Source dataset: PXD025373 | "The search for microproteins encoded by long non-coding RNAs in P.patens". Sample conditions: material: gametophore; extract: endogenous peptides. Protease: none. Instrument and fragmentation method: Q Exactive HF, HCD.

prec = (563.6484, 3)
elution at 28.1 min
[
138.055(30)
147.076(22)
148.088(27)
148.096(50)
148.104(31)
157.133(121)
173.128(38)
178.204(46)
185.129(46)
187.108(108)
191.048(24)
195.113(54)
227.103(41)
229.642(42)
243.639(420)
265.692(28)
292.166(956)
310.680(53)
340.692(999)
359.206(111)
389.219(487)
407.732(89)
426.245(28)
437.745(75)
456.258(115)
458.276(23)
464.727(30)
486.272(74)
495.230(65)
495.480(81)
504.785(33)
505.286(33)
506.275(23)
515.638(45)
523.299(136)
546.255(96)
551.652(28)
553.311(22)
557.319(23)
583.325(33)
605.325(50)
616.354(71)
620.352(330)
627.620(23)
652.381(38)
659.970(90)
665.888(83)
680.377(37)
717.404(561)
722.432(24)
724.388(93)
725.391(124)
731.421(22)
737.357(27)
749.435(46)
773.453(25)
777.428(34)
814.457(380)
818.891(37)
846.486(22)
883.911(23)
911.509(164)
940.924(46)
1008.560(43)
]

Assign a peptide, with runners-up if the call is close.
PPPPPPPPPVVGKDGLQ
Probability correct: 99%
Could also be: none in contention

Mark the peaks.
y1 (147.076), y10^2+ (505.286), b2 (195.113), b3 (292.166), b4 (389.219), b5 (486.272), b6 (583.325), b7 (680.377), b8 (777.428), a5 (458.276), a7 (652.381), a8 (749.435)

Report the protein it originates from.
Peroxisome biogenesis protein 12 (LOC112294798, A9RSM9), residues 316 to 332.

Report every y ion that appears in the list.
y1 and y10.

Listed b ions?
b2, b3, b4, b5, b6, b7 and b8.